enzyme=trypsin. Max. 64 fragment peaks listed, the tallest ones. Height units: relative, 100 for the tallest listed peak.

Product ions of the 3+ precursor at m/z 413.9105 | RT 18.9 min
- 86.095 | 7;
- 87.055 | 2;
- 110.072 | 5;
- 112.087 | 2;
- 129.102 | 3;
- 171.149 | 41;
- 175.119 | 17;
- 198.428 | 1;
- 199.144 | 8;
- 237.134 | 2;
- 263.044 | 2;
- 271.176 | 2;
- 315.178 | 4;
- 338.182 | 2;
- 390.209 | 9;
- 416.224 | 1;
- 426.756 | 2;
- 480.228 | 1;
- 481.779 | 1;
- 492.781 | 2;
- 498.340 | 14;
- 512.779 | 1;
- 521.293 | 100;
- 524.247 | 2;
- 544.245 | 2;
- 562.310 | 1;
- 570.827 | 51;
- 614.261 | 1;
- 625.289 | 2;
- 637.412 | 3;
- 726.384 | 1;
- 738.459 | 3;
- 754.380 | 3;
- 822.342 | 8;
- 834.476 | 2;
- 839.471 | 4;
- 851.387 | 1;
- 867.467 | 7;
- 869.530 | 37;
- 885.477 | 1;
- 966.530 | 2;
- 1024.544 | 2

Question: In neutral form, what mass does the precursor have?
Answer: M = (m/z − 1.00728) × 3 = 1238.710 Da.

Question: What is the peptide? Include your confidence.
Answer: VVGDNTRPILR
Estimated confidence: confident

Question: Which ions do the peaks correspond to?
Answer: 175.119 (y1 +R) | 498.340 (y4 +PIL) | 869.530 (y7 +NTR) | 492.781 (y8 2+ +D) | 521.293 (y9 2+ +G) | 570.827 (y10 2+ +V) | 199.144 (b2 +VV) | 271.176 (y2-NH3) | 637.412 (y5-NH3) | 738.459 (y6-NH3) | 426.756 (y7-NH3 2+) | 1024.544 (y9-NH3) | 512.779 (y9-NH3 2+) | 562.310 (y10-NH3 2+) | 171.149 (a2) | 86.095 (Imm-L/I) | 87.055 (Imm-N) | 112.087 (Imm-R-NH3)